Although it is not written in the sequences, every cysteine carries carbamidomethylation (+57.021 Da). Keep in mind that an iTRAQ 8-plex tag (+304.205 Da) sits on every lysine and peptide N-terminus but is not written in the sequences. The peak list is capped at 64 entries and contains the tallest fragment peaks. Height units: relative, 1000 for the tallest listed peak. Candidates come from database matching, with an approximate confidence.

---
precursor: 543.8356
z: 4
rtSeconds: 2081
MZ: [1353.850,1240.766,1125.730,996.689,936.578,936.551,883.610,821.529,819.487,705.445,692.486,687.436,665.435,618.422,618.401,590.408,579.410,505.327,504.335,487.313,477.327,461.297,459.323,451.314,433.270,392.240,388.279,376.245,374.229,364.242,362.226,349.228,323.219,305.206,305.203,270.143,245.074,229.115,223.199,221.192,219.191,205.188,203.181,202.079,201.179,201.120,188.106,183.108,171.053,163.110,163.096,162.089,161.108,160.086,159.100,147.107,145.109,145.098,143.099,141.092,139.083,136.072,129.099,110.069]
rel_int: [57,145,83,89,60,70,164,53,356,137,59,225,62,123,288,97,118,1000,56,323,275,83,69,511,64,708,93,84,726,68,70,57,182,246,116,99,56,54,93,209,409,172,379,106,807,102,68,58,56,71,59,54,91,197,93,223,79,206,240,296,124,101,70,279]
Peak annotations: 451.314 is y1 +K, 883.610 is y2 +K, 996.689 is y3 +I, 1125.730 is y4 +E, 1240.766 is y5 +D, 1353.850 is y6 +L, 392.240 is b1 +S, 505.327 is b2 +L, 618.422 is b3 +L, 705.445 is b4 +S, 819.487 is b5 +N, 487.313 is b2-H2O, 687.436 is b4-H2O, 477.327 is a2, 590.408 is a3
Plausible peptides: {"SLLSNLDEIKK": 0.99}
Molecular formula: C76[13C]21H170N23[15N]3O28; Precursor error: -7.4 ppm; Backbone bonds with an ion: 10 of 10; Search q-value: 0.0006; Protein match: Programmed cell death 6-interacting protein (Pdcd6ip, Q9WU78); Taxon: Mus musculus; Residues the ladder does not order: none

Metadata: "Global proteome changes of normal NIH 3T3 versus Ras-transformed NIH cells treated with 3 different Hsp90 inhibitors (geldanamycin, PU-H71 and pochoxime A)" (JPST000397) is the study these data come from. Sampled organism(s): Mus musculus. Sample details: material: cultured fibroblast cells; time: 24 h treatment; medium: DMEM with 10% fetal bovine serum; mixed in run: normal NIH-3T3 and Ras-transformed NIH-3T3 cells treated with vehicle (DMSO), geldanamycin, PU-H71 or pochoxime A. Enzyme: trypsin. MS instrument: TripleTOF 5600.